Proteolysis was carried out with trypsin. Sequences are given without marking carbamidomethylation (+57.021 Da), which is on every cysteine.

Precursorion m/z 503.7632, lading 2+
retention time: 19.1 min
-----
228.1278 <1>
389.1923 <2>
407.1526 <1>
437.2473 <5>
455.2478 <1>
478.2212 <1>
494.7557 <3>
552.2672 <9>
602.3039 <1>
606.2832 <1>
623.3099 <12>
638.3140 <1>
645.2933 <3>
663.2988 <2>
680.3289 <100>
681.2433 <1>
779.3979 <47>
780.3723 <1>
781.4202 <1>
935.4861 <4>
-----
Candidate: AGVVGADYVR 0.99
Modifications: none
Elemental formula: C44H71N13O14
Share of listed intensity explained: 92%
Bond coverage: 6 of 9
Annotation: [(407.15, "int(GADY)"), (437.25, "y3"), (494.76, "precursor-H2O++"), (552.27, "y4"), (606.28, "y5-NH3"), (623.31, "y5"), (663.30, "y6-NH3"), (680.33, "y6"), (779.40, "y7"), (935.49, "y9")]